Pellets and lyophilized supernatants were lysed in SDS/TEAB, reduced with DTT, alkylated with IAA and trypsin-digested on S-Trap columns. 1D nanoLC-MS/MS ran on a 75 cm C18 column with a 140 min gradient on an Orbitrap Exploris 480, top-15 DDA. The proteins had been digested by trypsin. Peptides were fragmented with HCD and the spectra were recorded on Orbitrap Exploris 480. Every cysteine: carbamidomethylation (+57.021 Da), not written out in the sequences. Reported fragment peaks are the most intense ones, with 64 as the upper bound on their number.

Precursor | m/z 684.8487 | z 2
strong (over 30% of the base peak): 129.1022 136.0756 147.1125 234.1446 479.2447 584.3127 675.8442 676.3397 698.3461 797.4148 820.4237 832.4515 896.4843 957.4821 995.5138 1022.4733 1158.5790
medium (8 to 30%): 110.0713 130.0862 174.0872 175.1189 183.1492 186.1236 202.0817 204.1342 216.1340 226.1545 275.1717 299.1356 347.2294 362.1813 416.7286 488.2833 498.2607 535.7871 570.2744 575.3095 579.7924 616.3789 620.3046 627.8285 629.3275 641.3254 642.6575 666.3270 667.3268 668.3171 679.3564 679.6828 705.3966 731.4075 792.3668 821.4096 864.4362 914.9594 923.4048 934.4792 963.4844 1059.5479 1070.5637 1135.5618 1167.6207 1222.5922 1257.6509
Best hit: NSPLHDGAMVISK (confident)
PTMs: none
Molecular formula: C58H97N17O19S
Intensity explained: 49%
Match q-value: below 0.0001
Matched peaks:
584.3127 → y11(2+)
129.1022 → y1-H2O
234.1446 → y2
676.3397 → prec-NH3(2+)
1022.4733 → b10
957.4821 → y9
147.1125 → y1
479.2447 → y9(2+)
820.4237 → y8
675.8442 → prec-H2O(2+)
923.4048 → b9
627.8285 → y12(2+)
1167.6207 → y11
1135.5618 → b11
347.2294 → y3
110.0713 → Imm-H
299.1356 → b3
705.3966 → y7
174.0872 → a2
130.0862 → y1-NH3
202.0817 → b2
792.3668 → b8
216.1340 → y2-H2O
1070.5637 → y10
1222.5922 → b12
575.3095 → y11-H2O(2+)
535.7871 → y10(2+)
Likely co-fragmented peptide: KPTDGAAGVVYYTDKNVAGK (3+), giving y2 204.1342, b2 226.1545, y3 275.1717, y5 488.2833, y6 616.3789, b7 641.3254, b8 698.3461, y7 731.4075, b9 797.4148, y8 832.4515, b10 896.4843, y9 995.5138, b11 1059.5479, y10 1158.5790, y11 1257.6509